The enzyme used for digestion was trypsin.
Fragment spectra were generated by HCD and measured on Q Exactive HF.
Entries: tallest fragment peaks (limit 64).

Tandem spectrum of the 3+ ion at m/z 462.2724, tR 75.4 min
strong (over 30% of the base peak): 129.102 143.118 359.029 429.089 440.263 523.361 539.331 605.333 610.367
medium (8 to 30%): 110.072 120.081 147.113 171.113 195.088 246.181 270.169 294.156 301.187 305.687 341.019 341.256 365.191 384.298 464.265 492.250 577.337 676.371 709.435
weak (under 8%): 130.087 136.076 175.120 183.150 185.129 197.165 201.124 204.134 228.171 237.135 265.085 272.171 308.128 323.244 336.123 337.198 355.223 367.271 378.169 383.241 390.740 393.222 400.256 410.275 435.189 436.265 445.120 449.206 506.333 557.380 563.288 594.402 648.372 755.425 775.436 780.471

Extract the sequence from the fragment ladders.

Since the precursor at m/z 462.2724 has charge 3+, its neutral mass is 1383.795 Da.

Beginning at water plus a proton (19.018), read the y ions from the C-terminus:
y1 147.113: +128.095 = K
y2 246.181: +99.068 = V
y3 383.241: +137.060 = H
y4 440.263: +57.022 = G
y5 539.331: +99.068 = V
y6 610.367: +71.036 = A
y7 709.435: +99.068 = V
y8 780.471: +71.036 = A
Delta (MH+ - last y): 604.33 = a stretch of undetermined residues

We read the b series from the N-terminus, starting from a proton (1.007):
b2 228.171: +227.164 = a mass that would fit K + V
b3 341.256: +113.085 = L/I
b4 492.250: +150.994 = C(+47.98)
b5 605.333: +113.083 = L/I
b6 676.371: +71.038 = A
b7 775.436: +99.065 = V

From these steps alone: {227.164}LC[+47.9847]LAVAVGHVK. L = Leu or Ile.

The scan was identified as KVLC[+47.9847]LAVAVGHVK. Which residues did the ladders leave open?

Gap 227.164 -> KV (227.163)
Whole peptide: calculated 1383.791 Da, measured 1383.795.

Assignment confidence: fairly high, 90%
Matched peaks: imm. H 110.072, y1-H2O 129.102, y1-NH3 130.087, internal AV-CO 143.118, y1 147.113, internal AV 171.113, internal LA 185.129, internal GH 195.088, b2 228.171, internal HV 237.135, y2 246.181, internal LC[+47.9847] 265.085, y5++ 270.169, internal VGH 294.156, y6++ 305.687, b3-H2O 323.244, internal C[+47.9847]LA 336.123, b3 341.256, y7++ 355.223, internal AVGH 365.191, internal LC[+47.9847]L 378.169, y3 383.241, y8++ 390.740, internal VGHV 393.222, internal C[+47.9847]LAV 435.189, y4 440.263, internal LC[+47.9847]LA 449.206, b4 492.250, y5 539.331, a5 577.337, b5 605.333, y6 610.367, a6 648.372, b6 676.371, y7 709.435, b7 775.436, y8 780.471